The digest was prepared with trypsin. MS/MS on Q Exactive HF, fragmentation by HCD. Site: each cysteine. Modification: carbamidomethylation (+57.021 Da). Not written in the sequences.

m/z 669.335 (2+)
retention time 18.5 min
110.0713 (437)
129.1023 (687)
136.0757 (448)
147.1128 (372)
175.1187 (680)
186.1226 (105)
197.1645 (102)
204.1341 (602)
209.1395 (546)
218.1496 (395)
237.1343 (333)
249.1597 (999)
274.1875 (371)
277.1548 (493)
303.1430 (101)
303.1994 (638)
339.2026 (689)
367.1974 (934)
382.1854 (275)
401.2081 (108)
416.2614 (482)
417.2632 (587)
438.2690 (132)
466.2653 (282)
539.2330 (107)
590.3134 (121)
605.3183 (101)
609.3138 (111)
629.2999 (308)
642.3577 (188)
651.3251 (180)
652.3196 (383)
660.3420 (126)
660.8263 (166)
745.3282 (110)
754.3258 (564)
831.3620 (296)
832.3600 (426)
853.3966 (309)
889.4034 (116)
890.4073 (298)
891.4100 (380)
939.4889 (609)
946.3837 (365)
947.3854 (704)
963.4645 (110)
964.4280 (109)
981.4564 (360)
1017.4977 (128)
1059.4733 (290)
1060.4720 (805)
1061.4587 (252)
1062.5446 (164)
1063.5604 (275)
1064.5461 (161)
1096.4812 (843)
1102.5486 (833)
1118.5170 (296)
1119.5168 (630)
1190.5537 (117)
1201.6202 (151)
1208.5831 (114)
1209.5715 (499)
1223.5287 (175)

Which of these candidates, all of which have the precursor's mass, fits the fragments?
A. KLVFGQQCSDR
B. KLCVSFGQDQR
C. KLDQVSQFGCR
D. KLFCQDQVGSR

Candidate C, KLDQVSQFGCR.

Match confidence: high
Peak annotations: 175.1187 [y1]; 339.2026 [b3-H2O]; 539.2330 [y4]; 660.8263 [parent-NH3++]; 754.3258 [y6]; 853.3966 [y7]; 964.4280 [y8-NH3]; 981.4564 [y8]; 1096.4812 [y9]; 1209.5715 [y10]